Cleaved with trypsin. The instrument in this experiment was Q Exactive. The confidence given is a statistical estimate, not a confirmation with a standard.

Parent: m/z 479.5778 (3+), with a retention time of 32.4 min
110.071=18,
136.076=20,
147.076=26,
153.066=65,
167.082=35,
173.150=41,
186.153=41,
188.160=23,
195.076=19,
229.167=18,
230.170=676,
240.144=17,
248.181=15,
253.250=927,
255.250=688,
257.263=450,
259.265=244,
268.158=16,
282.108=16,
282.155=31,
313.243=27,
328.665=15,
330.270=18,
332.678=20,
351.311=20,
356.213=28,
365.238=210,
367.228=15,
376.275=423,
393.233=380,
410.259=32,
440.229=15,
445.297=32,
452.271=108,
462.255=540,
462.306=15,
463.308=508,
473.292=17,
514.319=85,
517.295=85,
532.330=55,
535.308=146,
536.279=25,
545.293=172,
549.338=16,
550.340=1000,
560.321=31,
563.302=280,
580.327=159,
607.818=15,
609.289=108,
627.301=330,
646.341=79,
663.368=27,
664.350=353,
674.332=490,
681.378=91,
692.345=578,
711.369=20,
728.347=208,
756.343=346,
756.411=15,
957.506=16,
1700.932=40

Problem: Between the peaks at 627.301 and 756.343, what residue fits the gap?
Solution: The interval measures 129.042 and matches glutamate (E), residue mass 129.043.

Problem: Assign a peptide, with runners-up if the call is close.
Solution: [TMT6plex]-YSM[Oxidation]EMSSK[TMT6plex] (99%)

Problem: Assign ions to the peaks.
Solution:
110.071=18 ?,
136.076=20 Imm-Y,
147.076=26 ?,
153.066=65 ?,
167.082=35 ?,
173.150=41 ?,
186.153=41 ?,
188.160=23 ?,
195.076=19 ?,
229.167=18 ?,
230.170=676 tag ion,
240.144=17 ?,
248.181=15 ?,
253.250=927 ?,
255.250=688 ?,
257.263=450 ?,
259.265=244 ?,
268.158=16 ?,
282.108=16 ?,
282.155=31 ?,
313.243=27 ?,
328.665=15 ?,
330.270=18 ?,
332.678=20 y4-NH3 2+,
351.311=20 ?,
356.213=28 ?,
365.238=210 a1,
367.228=15 ?,
376.275=423 y1,
393.233=380 b1,
410.259=32 ?,
440.229=15 ?,
445.297=32 y2-H2O,
452.271=108 a2,
462.255=540 b2-H2O,
462.306=15 ?,
463.308=508 y2,
473.292=17 ?,
514.319=85 ?,
517.295=85 ?,
532.330=55 y3-H2O,
535.308=146 ?,
536.279=25 ?,
545.293=172 ?,
549.338=16 ?,
550.340=1000 y3,
560.321=31 ?,
563.302=280 b3-CH4SO,
580.327=159 ?,
607.818=15 ?,
609.289=108 b3-H2O,
627.301=330 b3,
646.341=79 ?,
663.368=27 y4-H2O,
664.350=353 y4-NH3,
674.332=490 ?,
681.378=91 y4,
692.345=578 b4-CH4SO,
711.369=20 ?,
728.347=208 a4,
756.343=346 b4,
756.411=15 ?,
957.506=16 ?,
1700.932=40 ?

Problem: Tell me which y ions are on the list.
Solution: y1, y2, y3 and y4.

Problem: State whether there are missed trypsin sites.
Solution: No missed cleavages.

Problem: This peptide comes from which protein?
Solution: Seed linoleate 9S-lipoxygenase-3 (LOX1.3, P09918, Pisum sativum), residues 585 to 592; number of other genes with the same peptide: 1.

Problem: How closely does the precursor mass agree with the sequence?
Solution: Against the calculated m/z of 479.5770, the error is +1.6 ppm.